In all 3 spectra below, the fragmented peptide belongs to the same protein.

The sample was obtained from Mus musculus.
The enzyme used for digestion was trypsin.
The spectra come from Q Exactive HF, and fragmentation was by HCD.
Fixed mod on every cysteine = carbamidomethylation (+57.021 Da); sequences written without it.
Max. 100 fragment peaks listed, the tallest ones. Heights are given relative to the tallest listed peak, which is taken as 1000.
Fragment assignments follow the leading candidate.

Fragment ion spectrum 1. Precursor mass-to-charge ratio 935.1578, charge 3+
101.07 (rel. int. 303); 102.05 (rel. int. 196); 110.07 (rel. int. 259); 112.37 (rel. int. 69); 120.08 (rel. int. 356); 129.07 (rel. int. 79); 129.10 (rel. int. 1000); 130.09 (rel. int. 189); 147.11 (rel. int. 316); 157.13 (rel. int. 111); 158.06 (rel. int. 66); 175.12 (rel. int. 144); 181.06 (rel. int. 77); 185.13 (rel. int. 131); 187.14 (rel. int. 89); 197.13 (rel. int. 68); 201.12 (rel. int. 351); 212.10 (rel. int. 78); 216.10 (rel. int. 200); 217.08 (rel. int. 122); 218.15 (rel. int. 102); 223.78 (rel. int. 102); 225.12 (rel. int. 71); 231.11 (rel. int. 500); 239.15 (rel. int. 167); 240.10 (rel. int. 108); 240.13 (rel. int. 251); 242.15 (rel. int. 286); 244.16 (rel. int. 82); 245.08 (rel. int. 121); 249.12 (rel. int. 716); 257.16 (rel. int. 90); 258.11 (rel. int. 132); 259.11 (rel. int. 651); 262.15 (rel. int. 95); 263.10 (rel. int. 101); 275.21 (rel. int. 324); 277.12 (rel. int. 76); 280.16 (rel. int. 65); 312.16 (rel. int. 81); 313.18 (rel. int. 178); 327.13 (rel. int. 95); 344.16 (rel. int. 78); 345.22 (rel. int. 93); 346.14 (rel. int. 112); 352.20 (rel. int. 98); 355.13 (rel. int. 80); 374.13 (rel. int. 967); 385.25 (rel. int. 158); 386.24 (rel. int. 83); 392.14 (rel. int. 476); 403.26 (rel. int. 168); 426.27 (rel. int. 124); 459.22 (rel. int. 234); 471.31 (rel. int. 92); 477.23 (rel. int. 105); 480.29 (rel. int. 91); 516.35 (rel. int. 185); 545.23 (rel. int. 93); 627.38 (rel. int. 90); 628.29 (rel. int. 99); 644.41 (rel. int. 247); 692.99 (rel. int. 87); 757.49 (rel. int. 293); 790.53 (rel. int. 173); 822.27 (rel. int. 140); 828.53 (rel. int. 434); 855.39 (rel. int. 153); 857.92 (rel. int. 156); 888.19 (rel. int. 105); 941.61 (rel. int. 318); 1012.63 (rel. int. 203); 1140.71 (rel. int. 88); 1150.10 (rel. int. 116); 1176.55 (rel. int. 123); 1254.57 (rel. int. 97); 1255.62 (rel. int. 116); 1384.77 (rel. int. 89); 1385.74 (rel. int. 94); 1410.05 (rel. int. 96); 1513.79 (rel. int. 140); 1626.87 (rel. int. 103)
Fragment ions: 147.11 is y1 +K | 275.21 is y2 +K | 403.26 is y3 +Q | 516.35 is y4 +L | 644.41 is y5 +Q | 757.49 is y6 +L | 828.53 is y7 +A | 941.61 is y8 +L | 471.31 is y8^2+ | 1012.63 is y9 +A | 1140.71 is y10 +Q | 1384.77 is y12 +DE | 1150.10 is y20^2+ | 277.12 is b2 +EF | 392.14 is b3 +D | 129.10 is y1-18 | 130.09 is y1-17 | 385.25 is y3-18 | 386.24 is y3-17 | 627.38 is y5-17 | 259.11 is b2-18 | 374.13 is b3-18 | 102.05 is a1 | 249.12 is a2 | 157.13 is AL-28 internal | 185.13 is AL internal | 201.12 is IS internal | 216.10 is SQ internal | 217.08 is ED-28 internal | 240.10 is EQ-18 internal | 242.15 is LQ internal | 245.08 is ED internal | 257.16 is QK internal | 258.11 is EQ internal | 263.10 is FD internal | 313.18 is QAL internal | 426.27 is LALQ internal | 101.07 is Imm-Q | 120.08 is Imm-F
Match: EFDISQQNSKIEDEQALALQLQKK, 99%

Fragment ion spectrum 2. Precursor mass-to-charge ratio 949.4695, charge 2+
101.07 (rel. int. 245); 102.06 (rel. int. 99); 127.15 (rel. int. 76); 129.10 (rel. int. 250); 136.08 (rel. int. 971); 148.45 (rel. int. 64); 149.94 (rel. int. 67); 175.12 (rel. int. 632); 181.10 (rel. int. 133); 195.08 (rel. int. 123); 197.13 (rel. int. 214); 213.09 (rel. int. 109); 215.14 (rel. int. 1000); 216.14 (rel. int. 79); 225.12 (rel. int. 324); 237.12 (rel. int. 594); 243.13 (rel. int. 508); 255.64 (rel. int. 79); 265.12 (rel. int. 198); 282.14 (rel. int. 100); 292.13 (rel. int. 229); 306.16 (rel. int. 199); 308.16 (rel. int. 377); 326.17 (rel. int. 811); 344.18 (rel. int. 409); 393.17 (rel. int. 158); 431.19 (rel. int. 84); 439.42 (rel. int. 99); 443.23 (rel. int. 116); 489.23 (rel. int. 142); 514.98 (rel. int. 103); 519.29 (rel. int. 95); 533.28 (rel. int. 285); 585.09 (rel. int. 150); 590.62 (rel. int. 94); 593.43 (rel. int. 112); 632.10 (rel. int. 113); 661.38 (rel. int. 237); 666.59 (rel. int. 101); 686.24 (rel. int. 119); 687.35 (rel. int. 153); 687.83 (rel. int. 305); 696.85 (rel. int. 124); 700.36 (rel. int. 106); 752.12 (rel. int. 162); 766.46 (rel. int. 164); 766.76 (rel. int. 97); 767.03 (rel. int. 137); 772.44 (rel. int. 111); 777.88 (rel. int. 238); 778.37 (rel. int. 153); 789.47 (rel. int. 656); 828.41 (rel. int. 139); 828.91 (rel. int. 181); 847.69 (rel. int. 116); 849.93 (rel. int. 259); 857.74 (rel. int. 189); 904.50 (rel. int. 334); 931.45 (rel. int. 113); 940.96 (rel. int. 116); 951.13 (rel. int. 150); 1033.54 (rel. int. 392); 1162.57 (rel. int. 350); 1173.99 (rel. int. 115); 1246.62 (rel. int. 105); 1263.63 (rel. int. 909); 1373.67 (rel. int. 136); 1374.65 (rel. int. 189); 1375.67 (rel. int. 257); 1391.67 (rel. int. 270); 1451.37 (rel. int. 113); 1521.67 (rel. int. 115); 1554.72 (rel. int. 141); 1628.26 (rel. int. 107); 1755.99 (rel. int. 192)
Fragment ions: 175.12 is y1 +R | 306.16 is y2 +M | 533.28 is y4 +NL | 661.38 is y5 +K | 789.47 is y6 +K | 904.50 is y7 +D | 1033.54 is y8 +E | 1162.57 is y9 +E | 1263.63 is y10 +T | 777.88 is y12^2+ +YQ | 828.41 is y13^2+ +T | 243.13 is b2 +EL | 344.18 is b3 +T | 772.44 is y6-17 | 1246.62 is y10-17 | 1373.67 is y11-18 | 1374.65 is y11-17 | 687.35 is y11-18^2+ | 687.83 is y11-17^2+ | 225.12 is b2-18 | 326.17 is b3-18 | 489.23 is b4-18 | 102.06 is a1 | 215.14 is a2 | 940.96 is precursor-17^2+ | 237.12 is TY-28 internal | 265.12 is TY internal | 292.13 is YQ internal | 393.17 is TYQ internal | 101.07 is Imm-Q | 136.08 is Imm-Y | 828.91 is y13^2+ isotope | 1375.67 is y11-17 isotope
Match: ELTYQTEEDKKNLMR, 99%

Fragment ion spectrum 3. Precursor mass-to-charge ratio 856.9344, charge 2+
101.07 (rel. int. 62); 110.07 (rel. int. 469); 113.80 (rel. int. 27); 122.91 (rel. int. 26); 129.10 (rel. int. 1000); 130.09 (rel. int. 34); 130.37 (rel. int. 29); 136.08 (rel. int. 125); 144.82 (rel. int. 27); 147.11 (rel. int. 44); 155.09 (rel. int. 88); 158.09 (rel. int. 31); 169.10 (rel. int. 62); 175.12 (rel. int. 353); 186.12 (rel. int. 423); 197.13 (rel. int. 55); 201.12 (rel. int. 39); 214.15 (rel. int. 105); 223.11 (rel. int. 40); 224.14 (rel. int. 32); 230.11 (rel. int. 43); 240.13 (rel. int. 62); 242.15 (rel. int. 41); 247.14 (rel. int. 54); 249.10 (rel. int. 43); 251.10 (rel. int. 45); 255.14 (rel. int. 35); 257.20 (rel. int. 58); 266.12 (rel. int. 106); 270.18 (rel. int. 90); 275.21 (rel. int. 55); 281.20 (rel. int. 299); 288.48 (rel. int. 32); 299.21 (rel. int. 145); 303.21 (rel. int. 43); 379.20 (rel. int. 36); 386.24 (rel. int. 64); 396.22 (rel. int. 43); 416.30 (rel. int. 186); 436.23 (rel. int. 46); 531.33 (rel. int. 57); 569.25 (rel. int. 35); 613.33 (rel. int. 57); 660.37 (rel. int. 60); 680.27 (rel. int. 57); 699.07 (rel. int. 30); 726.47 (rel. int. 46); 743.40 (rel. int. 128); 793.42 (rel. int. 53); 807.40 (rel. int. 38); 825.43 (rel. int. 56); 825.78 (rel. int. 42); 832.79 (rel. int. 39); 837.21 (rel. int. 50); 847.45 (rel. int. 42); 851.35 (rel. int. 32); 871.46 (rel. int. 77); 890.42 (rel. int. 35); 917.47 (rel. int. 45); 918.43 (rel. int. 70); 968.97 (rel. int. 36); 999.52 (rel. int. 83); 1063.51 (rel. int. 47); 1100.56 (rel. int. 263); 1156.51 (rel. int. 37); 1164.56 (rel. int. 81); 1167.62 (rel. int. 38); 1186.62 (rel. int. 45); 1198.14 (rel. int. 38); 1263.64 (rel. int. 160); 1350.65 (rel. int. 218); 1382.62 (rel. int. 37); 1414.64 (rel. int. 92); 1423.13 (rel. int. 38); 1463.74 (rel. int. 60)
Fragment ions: 175.12 is y1 +R | 303.21 is y2 +K | 416.30 is y3 +L | 531.33 is y4 +D | 660.37 is y5 +E | 807.40 is y6 +M(+15.99) | 1164.56 is y9 +TQQ | 186.12 is b2 +GK | 299.21 is b3 +L | 386.24 is b4 +S | 158.09 is y1-17 | 871.46 is y7-64 | 918.43 is y7-17 | 999.52 is y8-64 | 1463.74 is y12-64 | 169.10 is b2-17 | 281.20 is b3-18 | 101.07 is Imm-Q | 136.08 is Imm-Y
Match: GKLSYTQQM(+15.99)EDLKR, 99%

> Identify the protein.
Myosin-6 (Myh6, Q02566).